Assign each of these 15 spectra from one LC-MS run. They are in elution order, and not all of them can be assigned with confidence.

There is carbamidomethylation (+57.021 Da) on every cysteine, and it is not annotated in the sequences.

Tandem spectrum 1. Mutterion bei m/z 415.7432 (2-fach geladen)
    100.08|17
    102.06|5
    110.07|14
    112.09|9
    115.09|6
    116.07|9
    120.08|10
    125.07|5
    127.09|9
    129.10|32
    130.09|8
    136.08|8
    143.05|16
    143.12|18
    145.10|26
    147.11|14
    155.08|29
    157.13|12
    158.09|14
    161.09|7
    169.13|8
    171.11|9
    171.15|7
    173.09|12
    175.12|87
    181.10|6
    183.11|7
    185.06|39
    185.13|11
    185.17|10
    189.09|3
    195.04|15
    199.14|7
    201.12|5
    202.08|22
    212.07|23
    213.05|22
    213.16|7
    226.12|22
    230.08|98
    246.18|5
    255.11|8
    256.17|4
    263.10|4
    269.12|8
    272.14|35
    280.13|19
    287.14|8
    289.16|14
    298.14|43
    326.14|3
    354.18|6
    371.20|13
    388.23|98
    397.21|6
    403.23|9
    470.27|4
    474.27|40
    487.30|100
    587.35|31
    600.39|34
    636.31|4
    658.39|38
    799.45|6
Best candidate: ATALAVER (near certain)
Molecular formula: C35H63N11O12
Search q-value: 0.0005
Order taken from the database: A1-T2, V6-E7
Annotation: 175.12 [y1], 474.27 [y4], 658.39 [y6], 587.35 [y5], 155.08 [b2-H2O], 145.10 [a2], 226.12 [b3-H2O], 158.09 [y1-NH3], 173.09 [b2], 403.23 [y3], 112.09 [imm. R-NH3], 287.14 [y2-NH3], 102.06 [imm. E], 256.17 [internal ALA]

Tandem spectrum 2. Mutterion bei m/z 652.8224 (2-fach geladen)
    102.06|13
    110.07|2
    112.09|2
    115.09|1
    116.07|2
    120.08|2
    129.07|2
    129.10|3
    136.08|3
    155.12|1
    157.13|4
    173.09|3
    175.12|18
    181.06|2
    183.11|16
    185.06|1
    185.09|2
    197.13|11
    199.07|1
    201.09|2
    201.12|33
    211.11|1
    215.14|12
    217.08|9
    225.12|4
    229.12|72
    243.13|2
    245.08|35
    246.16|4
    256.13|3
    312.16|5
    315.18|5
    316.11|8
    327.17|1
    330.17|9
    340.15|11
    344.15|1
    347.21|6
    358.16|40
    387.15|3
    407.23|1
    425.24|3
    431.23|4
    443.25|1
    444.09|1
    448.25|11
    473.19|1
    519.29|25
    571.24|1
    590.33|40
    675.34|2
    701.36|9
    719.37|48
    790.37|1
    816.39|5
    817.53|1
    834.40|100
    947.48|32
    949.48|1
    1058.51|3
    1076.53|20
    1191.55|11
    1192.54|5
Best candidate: LDEIDEAATTAR (near certain)
Molecular formula: C53H89N15O23
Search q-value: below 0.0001
Order taken from the database: none
Annotation: 834.40 [y8], 229.12 [b2], 719.37 [y7], 590.33 [y6], 358.16 [b3], 245.08 [internal DE], 201.12 [a2], 947.48 [y9], 519.29 [y5], 1076.53 [y10], 175.12 [y1], 102.06 [imm. E], 215.14 [internal EI-CO], 1191.55 [y11], 448.25 [y4], 340.15 [b3-H2O], 330.17 [a3], 701.36 [y7-H2O], 217.08 [internal DE-CO], 316.11 [internal DEA], 347.21 [y3], 816.39 [y8-H2O], 246.16 [y2], 431.23 [y4-NH3], 225.12 [internal EI-H2O], 387.15 [internal DEAA], 173.09 [internal AT], 1058.51 [y10-H2O], 243.13 [internal EI], 201.09 [internal EA], 112.09 [imm. R-NH3], 473.19 [internal DEID], 211.11 [b2-H2O]

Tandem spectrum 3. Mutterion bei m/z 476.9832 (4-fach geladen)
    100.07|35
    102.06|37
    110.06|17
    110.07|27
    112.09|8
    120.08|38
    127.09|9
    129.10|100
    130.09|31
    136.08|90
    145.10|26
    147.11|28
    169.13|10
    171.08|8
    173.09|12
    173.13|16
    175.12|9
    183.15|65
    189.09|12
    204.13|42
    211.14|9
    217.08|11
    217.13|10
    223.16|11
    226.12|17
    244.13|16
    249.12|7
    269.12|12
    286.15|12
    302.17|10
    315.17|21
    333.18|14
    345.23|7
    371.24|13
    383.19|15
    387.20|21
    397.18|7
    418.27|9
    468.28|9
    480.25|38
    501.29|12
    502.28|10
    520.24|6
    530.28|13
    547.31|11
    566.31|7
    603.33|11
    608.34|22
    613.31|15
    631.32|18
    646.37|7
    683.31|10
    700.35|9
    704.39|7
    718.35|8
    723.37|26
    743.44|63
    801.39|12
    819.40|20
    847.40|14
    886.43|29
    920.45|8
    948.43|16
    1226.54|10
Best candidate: ATERPFTSEYDKFEGK (near certain)
Molecular formula: C85H125N21O29
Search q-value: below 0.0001
Order taken from the database: A1-T2, E3-E9
Annotation: 129.10 [y1-H2O], 136.08 [imm. Y], 204.13 [y2], 120.08 [imm. F], 480.25 [y4], 102.06 [imm. E], 130.09 [y1-NH3], 886.43 [y7], 147.11 [y1], 723.37 [y6], 145.10 [a2], 608.34 [y5], 315.17 [y3-H2O], 387.20 [internal TER], 333.18 [y3], 530.28 [internal ERPF], 173.09 [b2], 502.28 [internal RPFT], 112.09 [imm. R-NH3], 520.24 [internal DKFE]

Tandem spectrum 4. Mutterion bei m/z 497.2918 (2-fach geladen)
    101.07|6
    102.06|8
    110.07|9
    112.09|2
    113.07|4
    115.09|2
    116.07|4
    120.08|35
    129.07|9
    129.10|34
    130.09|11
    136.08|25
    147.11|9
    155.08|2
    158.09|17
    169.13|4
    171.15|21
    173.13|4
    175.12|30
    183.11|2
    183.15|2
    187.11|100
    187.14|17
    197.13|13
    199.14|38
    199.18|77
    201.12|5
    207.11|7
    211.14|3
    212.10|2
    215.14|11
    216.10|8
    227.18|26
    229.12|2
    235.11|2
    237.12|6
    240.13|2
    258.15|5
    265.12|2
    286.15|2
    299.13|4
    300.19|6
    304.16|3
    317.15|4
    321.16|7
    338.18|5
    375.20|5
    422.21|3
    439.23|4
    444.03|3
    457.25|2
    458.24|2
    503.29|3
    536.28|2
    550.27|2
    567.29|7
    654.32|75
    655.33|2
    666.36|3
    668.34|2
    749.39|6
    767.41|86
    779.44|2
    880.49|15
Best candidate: LLISQTYR (near certain)
Molecular formula: C45H76N12O13
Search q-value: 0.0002
Order taken from the database: none
Annotation: 767.41 [y6], 199.18 [a2], 654.32 [y5], 175.12 [y1], 227.18 [b2], 136.08 [imm. Y], 158.09 [y1-NH3], 880.49 [y7], 216.10 [internal SQ], 321.16 [y2-NH3], 567.29 [y4], 101.07 [imm. Q], 237.12 [internal TY-CO], 749.39 [y6-H2O], 375.20 [y6-H2O 2+], 338.18 [y2], 201.12 [internal IS], 299.13 [internal SQT-H2O], 439.23 [y3], 173.13 [internal IS-CO], 317.15 [internal SQT], 422.21 [y3-NH3], 112.09 [imm. R-NH3], 550.27 [y4-NH3], 265.12 [internal TY], 183.11 [internal IS-H2O]

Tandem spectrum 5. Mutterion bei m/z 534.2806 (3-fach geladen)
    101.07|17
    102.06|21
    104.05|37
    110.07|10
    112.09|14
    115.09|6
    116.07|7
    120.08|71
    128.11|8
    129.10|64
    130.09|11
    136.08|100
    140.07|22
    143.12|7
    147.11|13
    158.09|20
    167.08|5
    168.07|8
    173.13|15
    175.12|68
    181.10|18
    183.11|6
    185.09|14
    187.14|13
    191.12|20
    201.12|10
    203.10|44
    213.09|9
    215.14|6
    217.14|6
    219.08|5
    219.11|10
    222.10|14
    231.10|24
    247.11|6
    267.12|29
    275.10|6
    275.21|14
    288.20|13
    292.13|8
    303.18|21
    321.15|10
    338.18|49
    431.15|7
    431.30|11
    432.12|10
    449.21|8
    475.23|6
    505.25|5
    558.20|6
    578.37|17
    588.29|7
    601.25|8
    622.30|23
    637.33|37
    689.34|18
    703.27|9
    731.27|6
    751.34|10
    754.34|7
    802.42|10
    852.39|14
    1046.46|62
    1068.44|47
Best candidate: TEYQTEGTIFGVKK (very likely)
Molecular formula: C72H113N17O24
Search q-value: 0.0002
Order taken from the database: T1-E2, Y3-I9, G11-V12
Annotation: 136.08 [imm. Y], 120.08 [imm. F], 129.10 [y1-H2O], 203.10 [a2], 231.10 [b2], 102.06 [imm. E], 578.37 [y5], 101.07 [imm. Q], 275.21 [y2], 147.11 [y1], 130.09 [y1-NH3], 431.30 [y4], 213.09 [b2-H2O]

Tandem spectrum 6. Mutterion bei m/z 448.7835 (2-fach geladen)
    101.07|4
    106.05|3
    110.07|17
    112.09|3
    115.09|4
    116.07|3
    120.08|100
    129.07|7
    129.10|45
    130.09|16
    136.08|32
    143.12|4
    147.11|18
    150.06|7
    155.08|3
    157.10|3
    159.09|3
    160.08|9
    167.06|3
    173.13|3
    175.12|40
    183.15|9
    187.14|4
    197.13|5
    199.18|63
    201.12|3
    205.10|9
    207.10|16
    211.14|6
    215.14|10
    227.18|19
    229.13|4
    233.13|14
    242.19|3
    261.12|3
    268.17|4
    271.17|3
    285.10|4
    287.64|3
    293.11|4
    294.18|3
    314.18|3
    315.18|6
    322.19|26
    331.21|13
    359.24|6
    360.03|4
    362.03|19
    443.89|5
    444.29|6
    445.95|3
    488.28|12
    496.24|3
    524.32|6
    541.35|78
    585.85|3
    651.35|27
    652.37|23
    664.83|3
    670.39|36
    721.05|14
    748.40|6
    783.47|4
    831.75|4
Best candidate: LLEPLGVR (near certain)
Molecular formula: C41H73N11O11
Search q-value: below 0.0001
Order taken from the database: G6-V7
Annotation: 541.35 [y5], 199.18 [a2], 175.12 [y1], 670.39 [y6], 652.37 [y6-H2O], 227.18 [b2], 331.21 [y3], 444.29 [y4], 524.32 [y5-NH3], 268.17 [internal PLG], 783.47 [y7], 314.18 [y3-NH3], 112.09 [imm. R-NH3], 271.17 [y5 2+]

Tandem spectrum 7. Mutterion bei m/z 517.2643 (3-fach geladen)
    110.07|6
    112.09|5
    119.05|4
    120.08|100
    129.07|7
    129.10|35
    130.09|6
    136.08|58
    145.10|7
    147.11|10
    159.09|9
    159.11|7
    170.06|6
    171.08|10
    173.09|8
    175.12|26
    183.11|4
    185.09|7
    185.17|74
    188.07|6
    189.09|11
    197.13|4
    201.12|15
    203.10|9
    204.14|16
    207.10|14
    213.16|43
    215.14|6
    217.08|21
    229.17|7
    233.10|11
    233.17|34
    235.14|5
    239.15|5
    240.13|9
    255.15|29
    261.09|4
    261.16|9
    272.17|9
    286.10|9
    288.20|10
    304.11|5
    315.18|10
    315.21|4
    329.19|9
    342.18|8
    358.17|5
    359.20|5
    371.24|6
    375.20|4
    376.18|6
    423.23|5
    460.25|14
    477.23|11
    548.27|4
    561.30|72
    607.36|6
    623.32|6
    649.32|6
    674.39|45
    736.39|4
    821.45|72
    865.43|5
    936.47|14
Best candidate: TDSVIGNLTTATGDGK (very likely)
Molecular formula: C63H108N18O27
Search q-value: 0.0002
Order taken from the database: T1-D2, V4-T9, G13-D14
Annotation: 129.10 [y1-H2O], 217.08 [b2], 204.14 [y2], 477.23 [y5], 189.09 [a2], 147.11 [y1], 286.10 [b3-H2O], 376.18 [y4], 130.09 [y1-NH3], 649.32 [y7], 304.11 [b3], 358.17 [y4-H2O], 548.27 [y6]
Probably mixed in: VLFITTSPR (2+, m/z 517.31): 175.12 [y1], 213.16 [b2], 272.17 [y2], 359.20 [y3], 460.25 [y4], 561.30 [y5], 674.39 [y6], 821.45 [y7]

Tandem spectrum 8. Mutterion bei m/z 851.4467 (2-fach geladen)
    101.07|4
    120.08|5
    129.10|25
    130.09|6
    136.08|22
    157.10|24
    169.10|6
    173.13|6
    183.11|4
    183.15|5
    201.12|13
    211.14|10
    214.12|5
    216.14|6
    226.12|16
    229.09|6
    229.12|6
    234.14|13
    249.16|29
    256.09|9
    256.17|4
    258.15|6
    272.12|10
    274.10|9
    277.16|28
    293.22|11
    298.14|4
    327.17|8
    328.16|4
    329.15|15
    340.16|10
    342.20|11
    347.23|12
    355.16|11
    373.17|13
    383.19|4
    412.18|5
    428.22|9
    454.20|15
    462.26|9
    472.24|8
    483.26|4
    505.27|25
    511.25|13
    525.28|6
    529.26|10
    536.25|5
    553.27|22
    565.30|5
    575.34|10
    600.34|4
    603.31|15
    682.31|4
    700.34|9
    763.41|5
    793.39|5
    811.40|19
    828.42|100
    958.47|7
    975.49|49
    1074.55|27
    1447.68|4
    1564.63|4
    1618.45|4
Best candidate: VGVGDTVVFPQNNVEK (near certain)
Molecular formula: C75H120N20O25
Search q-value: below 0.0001
Order taken from the database: V1-G2, G4-D5, P10-Q11, N12-K16
Annotation: 828.42 [y7], 975.49 [y8], 1074.55 [y9], 129.10 [a2], 157.10 [b2], 553.27 [internal PQNNV], 811.40 [y7-NH3], 226.12 [internal PQ], 329.15 [internal GVGD], 603.31 [y5], 201.12 [internal TV], 373.17 [internal VGDT], 511.25 [b6-H2O], 529.26 [b6], 272.12 [internal VGD], 340.16 [internal PQN], 428.22 [b5], 274.10 [internal GDT], 256.09 [internal GDT-H2O], 472.24 [y4-NH3], 958.47 [y8-NH3], 229.12 [internal VE], 258.15 [y2-H2O], 229.09 [internal NN], 173.13 [internal TV-CO], 130.09 [y1-NH3], 214.12 [internal NV], 120.08 [imm. F], 183.11 [internal TV-H2O], 682.31 [internal PQNNVE], 101.07 [imm. Q], 256.17 [b3], 328.16 [internal NNV]

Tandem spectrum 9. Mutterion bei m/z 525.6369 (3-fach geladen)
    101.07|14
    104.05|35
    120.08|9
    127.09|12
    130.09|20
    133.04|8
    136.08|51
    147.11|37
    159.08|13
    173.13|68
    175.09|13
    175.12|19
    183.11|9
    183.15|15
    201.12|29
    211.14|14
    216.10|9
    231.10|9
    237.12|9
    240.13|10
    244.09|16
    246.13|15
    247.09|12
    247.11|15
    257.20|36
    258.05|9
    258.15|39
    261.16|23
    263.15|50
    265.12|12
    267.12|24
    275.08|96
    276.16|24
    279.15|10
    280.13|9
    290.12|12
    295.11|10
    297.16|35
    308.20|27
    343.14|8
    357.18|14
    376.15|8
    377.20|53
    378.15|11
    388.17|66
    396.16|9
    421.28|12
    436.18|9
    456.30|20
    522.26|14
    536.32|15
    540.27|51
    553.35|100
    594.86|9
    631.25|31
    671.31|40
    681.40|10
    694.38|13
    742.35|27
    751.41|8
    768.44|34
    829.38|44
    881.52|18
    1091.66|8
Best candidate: SLGEPPIISQPPAIR (near certain)
Molecular formula: C71H119N19O21
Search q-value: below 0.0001
Order taken from the database: S1-L2, P6-I7, P12-I14
Annotation: 553.35 [y5], 173.13 [a2], 258.15 [b3], 768.44 [y7], 201.12 [b2], 308.20 [internal PPI], 456.30 [y4], 175.12 [y1], 881.52 [y8], 536.32 [y5-NH3], 101.07 [imm. Q], 694.38 [b7], 421.28 [internal PPII], 240.13 [b3-H2O], 681.40 [y6], 594.86 [y11 2+], 183.11 [b2-H2O], 1091.66 [y10], 751.41 [y7-NH3]
Probably mixed in: NCIQDLSAMYTEK (3+, m/z 524.91): 147.11 [y1], 275.08 [b2], 276.16 [y2], 377.20 [y3], 388.17 [b3], 540.27 [y4], 631.25 [b5], 671.31 [y5], 742.35 [y6], 829.38 [y7]

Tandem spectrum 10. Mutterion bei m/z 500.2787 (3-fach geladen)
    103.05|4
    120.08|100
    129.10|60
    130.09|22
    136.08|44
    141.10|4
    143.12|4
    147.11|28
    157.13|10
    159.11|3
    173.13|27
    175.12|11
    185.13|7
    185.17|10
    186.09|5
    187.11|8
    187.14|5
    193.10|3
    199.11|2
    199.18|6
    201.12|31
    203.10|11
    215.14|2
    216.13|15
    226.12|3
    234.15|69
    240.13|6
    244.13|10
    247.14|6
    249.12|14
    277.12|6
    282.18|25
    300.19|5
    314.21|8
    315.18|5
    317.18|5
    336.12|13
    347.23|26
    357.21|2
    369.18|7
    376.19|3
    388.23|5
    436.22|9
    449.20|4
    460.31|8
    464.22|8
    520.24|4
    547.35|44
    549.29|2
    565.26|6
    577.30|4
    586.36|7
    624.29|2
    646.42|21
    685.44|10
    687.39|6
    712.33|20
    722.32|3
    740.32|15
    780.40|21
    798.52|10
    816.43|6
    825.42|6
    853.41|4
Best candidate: FEKDGYLVSLISK (near certain)
Molecular formula: C70H111N15O21
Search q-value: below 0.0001
Order taken from the database: F1-E2, K3-D4, G5-Y6
Annotation: 120.08 [imm. F], 234.15 [y2], 129.10 [y1-H2O], 547.35 [y5], 136.08 [imm. Y], 201.12 [internal SL], 147.11 [y1], 173.13 [internal SL-CO], 347.23 [y3], 282.18 [internal LVS-H2O], 130.09 [y1-NH3], 646.42 [y6], 712.33 [a6], 740.32 [b6], 216.13 [y2-H2O], 249.12 [a2], 336.12 [internal DGY], 244.13 [internal KD], 187.11 [internal VS], 314.21 [internal SLI], 464.22 [internal KDGY], 460.31 [y4], 277.12 [b2], 825.42 [a7], 300.19 [internal LVS], 853.41 [b7], 520.24 [b4], 449.20 [internal DGYL], 722.32 [b6-H2O], 159.11 [internal VS-CO]

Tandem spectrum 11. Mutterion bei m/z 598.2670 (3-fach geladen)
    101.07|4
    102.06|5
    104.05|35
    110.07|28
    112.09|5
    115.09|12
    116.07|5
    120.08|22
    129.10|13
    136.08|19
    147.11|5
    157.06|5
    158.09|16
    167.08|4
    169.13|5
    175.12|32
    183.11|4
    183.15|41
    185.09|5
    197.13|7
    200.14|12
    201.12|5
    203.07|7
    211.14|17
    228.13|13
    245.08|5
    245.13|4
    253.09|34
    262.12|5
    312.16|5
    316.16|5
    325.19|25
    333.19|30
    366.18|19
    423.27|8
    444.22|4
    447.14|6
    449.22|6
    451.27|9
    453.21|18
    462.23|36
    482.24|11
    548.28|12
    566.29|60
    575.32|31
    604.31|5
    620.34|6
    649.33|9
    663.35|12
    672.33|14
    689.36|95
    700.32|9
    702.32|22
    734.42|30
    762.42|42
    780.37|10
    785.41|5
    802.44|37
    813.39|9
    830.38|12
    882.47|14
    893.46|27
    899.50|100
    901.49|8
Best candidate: SDEDIFNAAQGYGYSR (very likely)
Molecular formula: C77H109N21O29
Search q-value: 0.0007
Order taken from the database: S1-D2, E3-D4, I5-A9, G11-Y12, G13-S15
Annotation: 175.12 [y1], 120.08 [imm. F], 702.32 [y6], 136.08 [imm. Y], 158.09 [y1-NH3], 830.38 [y7], 482.24 [y4], 203.07 [b2], 447.14 [b4], 112.09 [imm. R-NH3], 102.06 [imm. E], 245.13 [y2-NH3], 101.07 [imm. Q]
Probably mixed in: LSLHDPVMPLNIESAR (3+, m/z 597.99): 201.12 [b2], 333.19 [y3], 451.27 [b4], 462.23 [y4], 566.29 [b5], 575.32 [y5], 663.35 [b6], 689.36 [y6], 762.42 [b7], 802.44 [y7], 893.46 [b8], 899.50 [y8]

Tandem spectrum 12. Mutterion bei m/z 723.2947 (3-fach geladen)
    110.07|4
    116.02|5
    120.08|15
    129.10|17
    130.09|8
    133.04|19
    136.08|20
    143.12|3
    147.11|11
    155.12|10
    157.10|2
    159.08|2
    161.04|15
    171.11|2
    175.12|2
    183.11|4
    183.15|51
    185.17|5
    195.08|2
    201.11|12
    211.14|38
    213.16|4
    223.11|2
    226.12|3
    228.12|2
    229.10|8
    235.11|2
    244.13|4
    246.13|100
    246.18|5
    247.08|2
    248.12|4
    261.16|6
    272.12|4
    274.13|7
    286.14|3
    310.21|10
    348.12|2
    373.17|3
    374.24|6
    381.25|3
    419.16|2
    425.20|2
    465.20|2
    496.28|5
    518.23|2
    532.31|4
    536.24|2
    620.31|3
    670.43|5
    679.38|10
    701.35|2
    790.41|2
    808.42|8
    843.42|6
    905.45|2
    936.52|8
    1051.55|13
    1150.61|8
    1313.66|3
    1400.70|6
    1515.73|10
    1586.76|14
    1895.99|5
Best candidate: ETDFTYGDCQAEMDMINK (toss-up)
Annotation: 136.08 [imm. Y], 133.04 [imm. C(cam)], 129.10 [y1-H2O], 120.08 [imm. F], 147.11 [y1], 130.09 [y1-NH3], 261.16 [y2], 374.24 [y3], 244.13 [y2-NH3], 620.31 [y5]
Probably mixed in: CIPIVADSYVDKEFGTGAVK (3+, m/z 723.70): 246.18 [y2], 532.31 [y6], 679.38 [y7], 808.42 [y8], 936.52 [y9], 1051.55 [y10], 1150.61 [y11], 1400.70 [y13], 1515.73 [y14], 1586.76 [y15]

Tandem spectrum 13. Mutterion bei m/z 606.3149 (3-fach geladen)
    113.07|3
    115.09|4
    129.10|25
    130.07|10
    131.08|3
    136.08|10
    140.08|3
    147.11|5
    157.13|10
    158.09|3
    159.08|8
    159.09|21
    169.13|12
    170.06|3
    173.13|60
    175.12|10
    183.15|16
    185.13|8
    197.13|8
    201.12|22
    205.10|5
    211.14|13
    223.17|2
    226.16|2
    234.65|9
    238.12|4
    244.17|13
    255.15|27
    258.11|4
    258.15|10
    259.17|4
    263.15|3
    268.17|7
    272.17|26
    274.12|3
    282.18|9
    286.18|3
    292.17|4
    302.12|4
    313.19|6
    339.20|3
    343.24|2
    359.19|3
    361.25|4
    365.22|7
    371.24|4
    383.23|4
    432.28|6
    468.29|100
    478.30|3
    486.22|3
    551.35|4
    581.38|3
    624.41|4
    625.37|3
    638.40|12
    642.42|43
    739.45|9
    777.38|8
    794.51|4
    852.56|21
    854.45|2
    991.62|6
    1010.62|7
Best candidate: YKAGEIDWDTGIPVPR (near certain)
Molecular formula: C83H125N21O25
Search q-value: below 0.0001
Order taken from the database: Y1-K2, A3-D7, W8-D9
Annotation: 468.29 [y4], 255.15 [y2-NH3], 272.17 [y2], 159.09 [imm. W], 638.40 [y6], 136.08 [imm. Y], 175.12 [y1], 234.65 [y4 2+], 739.45 [y7], 777.38 [b7], 268.17 [internal GIP], 292.17 [b2], 371.24 [y3], 258.11 [internal AGE], 581.38 [y5], 158.09 [y1-NH3]
Probably mixed in: SLGTPIPLATLK (2+, m/z 605.88): 147.11 [y1], 201.12 [b2], 258.15 [b3], 359.19 [b4], 361.25 [y3], 432.28 [y4], 642.42 [y6], 852.56 [y8], 1010.62 [y10]

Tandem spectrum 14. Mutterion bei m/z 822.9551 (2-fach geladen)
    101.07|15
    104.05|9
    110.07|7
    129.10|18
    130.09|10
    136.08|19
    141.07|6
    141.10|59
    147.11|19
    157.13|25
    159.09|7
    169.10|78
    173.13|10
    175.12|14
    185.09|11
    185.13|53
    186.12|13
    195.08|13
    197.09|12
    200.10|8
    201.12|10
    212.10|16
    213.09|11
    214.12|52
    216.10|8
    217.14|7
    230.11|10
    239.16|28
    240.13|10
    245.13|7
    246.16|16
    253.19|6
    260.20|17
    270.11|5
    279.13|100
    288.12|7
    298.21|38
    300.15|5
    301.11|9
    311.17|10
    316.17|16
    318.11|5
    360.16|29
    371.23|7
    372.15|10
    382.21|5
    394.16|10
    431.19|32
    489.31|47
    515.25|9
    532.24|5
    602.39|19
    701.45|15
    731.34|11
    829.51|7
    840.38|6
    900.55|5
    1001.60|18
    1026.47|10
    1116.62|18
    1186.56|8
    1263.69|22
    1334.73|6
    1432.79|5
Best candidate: VNPAFDTAQVITQLK (near certain)
Molecular formula: C74H121N19O23
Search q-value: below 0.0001
Order taken from the database: V1-N2, T12-Q13
Annotation: 214.12 [b2], 489.31 [y4], 431.19 [internal PAFD], 1263.69 [y11], 147.11 [y1], 602.39 [y5], 1116.62 [y10], 129.10 [y1-H2O], 1001.60 [y9], 260.20 [y2], 316.17 [internal PAF], 701.45 [y6], 101.07 [imm. Q], 186.12 [a2], 197.09 [b2-NH3], 130.09 [y1-NH3], 311.17 [b3], 829.51 [y7], 288.12 [internal DTA], 371.23 [y3-NH3], 1334.73 [y12], 270.11 [internal DTA-H2O], 900.55 [y8], 532.24 [internal PAFDT], 382.21 [b4]

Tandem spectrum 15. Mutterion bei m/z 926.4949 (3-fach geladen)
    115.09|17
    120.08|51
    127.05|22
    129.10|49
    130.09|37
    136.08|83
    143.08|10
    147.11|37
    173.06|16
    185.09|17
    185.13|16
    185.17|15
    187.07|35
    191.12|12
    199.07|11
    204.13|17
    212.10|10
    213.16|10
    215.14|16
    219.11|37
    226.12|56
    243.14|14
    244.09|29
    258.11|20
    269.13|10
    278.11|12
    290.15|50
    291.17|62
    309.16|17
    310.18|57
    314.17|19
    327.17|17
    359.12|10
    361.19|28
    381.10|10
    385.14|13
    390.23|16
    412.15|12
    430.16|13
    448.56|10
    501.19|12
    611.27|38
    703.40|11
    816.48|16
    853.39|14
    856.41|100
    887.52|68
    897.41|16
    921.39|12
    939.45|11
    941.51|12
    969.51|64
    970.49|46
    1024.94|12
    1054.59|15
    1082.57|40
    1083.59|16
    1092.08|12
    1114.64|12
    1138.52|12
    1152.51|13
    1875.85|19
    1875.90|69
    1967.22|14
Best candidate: EAVGRDVEILTTTDYNIALEALVSGK (very likely)
Molecular formula: C121H201N31O43
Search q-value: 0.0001
Order taken from the database: E1-E8, T11-Y15, N16-I17, E20-L22
Annotation: 856.41 [b8], 136.08 [imm. Y], 887.52 [y9], 969.51 [b9], 291.17 [y3], 129.10 [y1-H2O], 1082.57 [b10], 611.27 [b6-NH3], 130.09 [y1-NH3], 147.11 [y1], 314.17 [internal ALE], 204.13 [y2], 816.48 [y8], 390.23 [y4], 1054.59 [a10], 1114.64 [y11], 703.40 [y7]

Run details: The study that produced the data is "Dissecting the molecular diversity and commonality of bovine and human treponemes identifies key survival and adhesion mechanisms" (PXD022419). Sample details: material: cell pellet. The protease used was trypsin. Mass spectrometer: Q Exactive.